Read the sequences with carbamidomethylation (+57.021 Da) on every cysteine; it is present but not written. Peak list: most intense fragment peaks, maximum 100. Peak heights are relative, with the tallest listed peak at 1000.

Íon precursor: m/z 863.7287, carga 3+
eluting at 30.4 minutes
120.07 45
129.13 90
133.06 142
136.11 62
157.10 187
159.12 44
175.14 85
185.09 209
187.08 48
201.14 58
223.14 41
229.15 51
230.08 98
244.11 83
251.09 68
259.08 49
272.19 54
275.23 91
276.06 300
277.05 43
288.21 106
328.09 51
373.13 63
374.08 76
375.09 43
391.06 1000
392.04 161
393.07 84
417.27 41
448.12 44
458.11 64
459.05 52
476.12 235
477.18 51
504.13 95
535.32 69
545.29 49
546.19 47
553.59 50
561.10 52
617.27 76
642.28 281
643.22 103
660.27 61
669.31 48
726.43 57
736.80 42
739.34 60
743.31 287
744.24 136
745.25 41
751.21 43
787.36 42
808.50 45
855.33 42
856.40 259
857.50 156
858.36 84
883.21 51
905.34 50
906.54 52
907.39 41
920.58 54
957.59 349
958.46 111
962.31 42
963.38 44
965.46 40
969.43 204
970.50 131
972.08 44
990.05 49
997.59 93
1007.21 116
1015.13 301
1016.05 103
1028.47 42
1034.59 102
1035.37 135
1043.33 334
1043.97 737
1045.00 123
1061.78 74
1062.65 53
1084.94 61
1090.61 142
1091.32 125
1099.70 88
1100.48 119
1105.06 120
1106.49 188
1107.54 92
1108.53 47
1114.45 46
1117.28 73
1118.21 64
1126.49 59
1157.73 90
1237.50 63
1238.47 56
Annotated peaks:
| m/z | ion |
|---|---|
| 175.14 | y1 +R |
| 288.21 | y2 +L |
| 417.27 | y3 +E |
| 545.29 | y4 +Q |
| 642.28 | y5 +P |
| 743.31 | y6 +T |
| 856.40 | y7 +I |
| 969.43 | y8 +L |
| 1106.49 | y9 +H |
| 1237.50 | y10 +M |
| 957.59 | y16(2+) |
| 1015.13 | y17(2+) +N(+0.98) |
| 1043.97 | y18(2+) +G |
| 1100.48 | y19(2+) +I |
| 1157.73 | y20(2+) +D |
| 276.06 | b2 +CD |
| 391.06 | b3 +D |
| 504.13 | b4 +I |
| 561.10 | b5 +G |
| 157.10 | y1-H2O |
| 1034.59 | y18-H2O(2+) |
| 133.06 | a1 |
| 136.11 | Y immonium |
| 392.04 | b3 M+1 |
| 643.22 | y5 M+1 |
| 744.24 | y6 M+1 |
| 857.50 | y7 M+1 |
| 970.50 | y8 M+1 |
| 1107.54 | y9 M+1 |
| 1238.47 | y10 M+1 |
Peptide: CDDIGN(+0.98)GQNYDVMHLITPQELR
Chance of being right: 0.90
Competing matches: CDDIGNGQN(+0.98)YDVMHLITPQELR, 0.05
Molecular formula: C108H169N31O39S2
Monoisotopic mass: 2588.1635 Da
Precursor error: +0.3 ppm
Explained intensity: 54%
Bond coverage: 15 of 21
Source protein: Integrator complex subunit 8 (IntS8, A1ZAK1)
Location: 263-284
Taxon: Drosophila melanogaster
Order not shown by the fragments: C1-D2, G7-V12

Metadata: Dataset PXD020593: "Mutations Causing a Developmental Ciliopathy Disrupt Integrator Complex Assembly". Species in the dataset: Drosophila melanogaster and Homo sapiens. Conditions of this sample: strain: S2. Protein cleavage by trypsin. Instrument: Orbitrap Fusion. Fragment masses are of low resolution, good to about 0.5 m/z.